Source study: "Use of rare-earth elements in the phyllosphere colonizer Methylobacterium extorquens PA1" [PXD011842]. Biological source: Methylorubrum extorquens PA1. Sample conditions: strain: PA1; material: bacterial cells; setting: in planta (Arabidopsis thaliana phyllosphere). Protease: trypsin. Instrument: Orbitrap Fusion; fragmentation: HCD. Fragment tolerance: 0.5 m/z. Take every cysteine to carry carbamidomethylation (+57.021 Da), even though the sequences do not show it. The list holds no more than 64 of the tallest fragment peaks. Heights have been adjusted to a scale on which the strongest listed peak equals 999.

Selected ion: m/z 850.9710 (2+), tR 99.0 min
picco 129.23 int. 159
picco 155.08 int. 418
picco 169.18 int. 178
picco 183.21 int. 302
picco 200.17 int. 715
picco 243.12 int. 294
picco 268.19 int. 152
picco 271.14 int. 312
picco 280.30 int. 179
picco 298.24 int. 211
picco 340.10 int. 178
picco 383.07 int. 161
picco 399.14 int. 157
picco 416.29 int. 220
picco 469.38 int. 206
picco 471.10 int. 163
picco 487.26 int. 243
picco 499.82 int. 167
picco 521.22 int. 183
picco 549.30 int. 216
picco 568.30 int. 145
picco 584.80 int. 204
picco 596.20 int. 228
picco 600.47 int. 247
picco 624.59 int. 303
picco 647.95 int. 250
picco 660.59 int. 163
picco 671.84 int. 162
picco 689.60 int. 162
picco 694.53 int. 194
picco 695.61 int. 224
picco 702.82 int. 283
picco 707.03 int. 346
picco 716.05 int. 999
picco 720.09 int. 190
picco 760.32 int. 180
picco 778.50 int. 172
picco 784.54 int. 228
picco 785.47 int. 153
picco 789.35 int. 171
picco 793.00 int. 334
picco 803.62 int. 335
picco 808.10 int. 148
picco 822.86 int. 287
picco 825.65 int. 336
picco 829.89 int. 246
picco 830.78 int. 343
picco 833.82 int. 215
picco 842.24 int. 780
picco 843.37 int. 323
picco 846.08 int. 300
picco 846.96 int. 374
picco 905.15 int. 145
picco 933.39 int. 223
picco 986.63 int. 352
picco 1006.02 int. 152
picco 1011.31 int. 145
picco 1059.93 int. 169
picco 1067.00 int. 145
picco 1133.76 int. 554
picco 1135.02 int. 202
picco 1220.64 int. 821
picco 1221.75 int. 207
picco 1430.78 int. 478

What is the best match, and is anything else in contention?
GAAAPLSFSDALLAGLAR, probability 99%

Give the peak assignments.
129.23 b2
200.17 b3
243.12 a4
271.14 b4
416.29 y4
469.38 y5-H2O
487.26 y5
568.30 b7
600.47 y6
695.61 y7-H2O
716.05 y14++
784.54 y8
822.86 y17++
842.24 prec-H2O++
986.63 y10
1133.76 y11
1220.64 y12
1221.75 y12 isotope
1430.78 y14

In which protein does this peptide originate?
Threonine synthase (BK022_13840, A0A1S1P8E9), residues 8 to 25; number of other genes with the same peptide: 2.